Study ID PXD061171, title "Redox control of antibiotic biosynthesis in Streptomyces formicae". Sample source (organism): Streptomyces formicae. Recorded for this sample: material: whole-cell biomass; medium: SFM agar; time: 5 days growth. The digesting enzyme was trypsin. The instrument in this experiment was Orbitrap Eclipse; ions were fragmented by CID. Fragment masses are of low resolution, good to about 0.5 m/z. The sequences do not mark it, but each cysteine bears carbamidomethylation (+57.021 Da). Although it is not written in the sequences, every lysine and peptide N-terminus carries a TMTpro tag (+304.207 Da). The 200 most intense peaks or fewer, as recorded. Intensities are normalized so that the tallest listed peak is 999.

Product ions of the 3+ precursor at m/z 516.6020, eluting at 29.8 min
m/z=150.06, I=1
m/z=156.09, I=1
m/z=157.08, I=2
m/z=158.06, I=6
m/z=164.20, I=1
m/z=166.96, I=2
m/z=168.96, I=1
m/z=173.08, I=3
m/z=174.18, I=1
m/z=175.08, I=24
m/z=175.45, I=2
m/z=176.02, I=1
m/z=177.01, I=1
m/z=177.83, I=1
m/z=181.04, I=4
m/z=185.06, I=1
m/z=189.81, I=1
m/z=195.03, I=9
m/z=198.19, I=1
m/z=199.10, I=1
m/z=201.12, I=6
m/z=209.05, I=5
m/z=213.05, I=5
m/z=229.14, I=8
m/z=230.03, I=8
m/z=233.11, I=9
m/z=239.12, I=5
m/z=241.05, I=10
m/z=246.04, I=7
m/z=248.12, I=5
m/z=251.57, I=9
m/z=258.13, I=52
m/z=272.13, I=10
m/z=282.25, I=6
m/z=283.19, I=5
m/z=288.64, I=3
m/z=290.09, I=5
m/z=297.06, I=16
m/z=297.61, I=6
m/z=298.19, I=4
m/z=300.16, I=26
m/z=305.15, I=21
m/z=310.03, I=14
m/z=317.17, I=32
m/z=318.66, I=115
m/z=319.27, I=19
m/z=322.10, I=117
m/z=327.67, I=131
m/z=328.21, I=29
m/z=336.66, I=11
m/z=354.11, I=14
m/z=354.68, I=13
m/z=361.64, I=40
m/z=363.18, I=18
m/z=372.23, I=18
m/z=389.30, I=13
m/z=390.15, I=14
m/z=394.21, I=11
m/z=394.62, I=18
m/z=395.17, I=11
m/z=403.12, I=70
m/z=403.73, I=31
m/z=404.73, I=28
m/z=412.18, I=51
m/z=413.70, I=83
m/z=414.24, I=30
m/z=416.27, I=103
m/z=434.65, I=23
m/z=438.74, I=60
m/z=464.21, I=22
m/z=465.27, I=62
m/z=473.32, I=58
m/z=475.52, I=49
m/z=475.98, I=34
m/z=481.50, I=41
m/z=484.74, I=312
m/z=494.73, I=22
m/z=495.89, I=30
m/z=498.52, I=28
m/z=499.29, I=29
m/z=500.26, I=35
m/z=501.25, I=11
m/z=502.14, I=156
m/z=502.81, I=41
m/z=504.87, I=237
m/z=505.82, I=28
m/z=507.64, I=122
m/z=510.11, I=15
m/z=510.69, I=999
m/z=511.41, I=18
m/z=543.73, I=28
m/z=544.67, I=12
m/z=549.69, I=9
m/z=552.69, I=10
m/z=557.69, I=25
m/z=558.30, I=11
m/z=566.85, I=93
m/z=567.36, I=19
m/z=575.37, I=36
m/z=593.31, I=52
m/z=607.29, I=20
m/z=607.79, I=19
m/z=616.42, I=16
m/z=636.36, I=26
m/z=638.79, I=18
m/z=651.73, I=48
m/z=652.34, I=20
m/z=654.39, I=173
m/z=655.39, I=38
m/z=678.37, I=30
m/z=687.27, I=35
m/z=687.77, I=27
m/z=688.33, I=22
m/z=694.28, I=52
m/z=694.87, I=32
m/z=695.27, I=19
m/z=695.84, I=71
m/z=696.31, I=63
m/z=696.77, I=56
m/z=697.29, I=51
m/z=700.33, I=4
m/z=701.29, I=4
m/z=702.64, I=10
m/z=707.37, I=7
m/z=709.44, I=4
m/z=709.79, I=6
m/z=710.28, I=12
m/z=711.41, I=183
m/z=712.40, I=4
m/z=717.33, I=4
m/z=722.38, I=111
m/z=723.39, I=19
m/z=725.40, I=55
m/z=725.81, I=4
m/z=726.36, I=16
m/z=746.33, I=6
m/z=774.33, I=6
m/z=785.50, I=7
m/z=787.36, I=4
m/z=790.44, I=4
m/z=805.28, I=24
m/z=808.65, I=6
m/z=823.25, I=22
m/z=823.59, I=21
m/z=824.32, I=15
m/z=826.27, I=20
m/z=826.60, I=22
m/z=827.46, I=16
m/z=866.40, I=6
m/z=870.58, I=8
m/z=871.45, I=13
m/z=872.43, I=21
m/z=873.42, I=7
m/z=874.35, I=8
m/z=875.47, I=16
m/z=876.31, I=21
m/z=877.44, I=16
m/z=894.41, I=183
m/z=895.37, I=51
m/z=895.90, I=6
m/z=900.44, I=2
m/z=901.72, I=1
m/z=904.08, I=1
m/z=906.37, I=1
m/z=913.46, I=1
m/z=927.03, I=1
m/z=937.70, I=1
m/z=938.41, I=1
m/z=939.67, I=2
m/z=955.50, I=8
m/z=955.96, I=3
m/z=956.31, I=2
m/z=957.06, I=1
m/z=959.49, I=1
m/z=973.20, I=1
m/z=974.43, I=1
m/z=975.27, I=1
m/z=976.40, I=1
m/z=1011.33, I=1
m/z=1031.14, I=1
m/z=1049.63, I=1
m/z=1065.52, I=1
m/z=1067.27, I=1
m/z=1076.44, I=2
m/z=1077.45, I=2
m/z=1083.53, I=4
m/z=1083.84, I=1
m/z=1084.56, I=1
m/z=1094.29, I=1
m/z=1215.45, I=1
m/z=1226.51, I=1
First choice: CQETAHTVAAR
P(correct): 99%
Modified residues: only the fixed ones
Formula: C57[13C]7H107N19[15N]2O21S
Calculated mass: 1546.7847 Da
Matched intensity: 46%
Bond coverage: 8 of 10
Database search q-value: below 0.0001
Taxon: Streptomyces formicae
Order not shown by the fragments: H6-T7
Assignments:
ion	m/z
y1	175.08
y3-17	300.16
y3	317.17
y6-18^2+	318.66
y6^2+	327.67
y8^2+	413.70
y4	416.27
b5-18^2+	438.74
b1	465.27
y5-18	499.29
y5-17	500.26
y5-17 isotope	501.25
b6-18^2+ or b6-17^2+	507.64
precursor-18^3+	510.69
b7^2+	566.85
b2-18	575.37
b2	593.31
y6-18	636.36
y6	654.39
y6 isotope	655.39
a3	694.28
b3	722.38
b3 isotope	723.39
y7	725.40
y8	826.60
b5	894.41
b5 isotope	895.37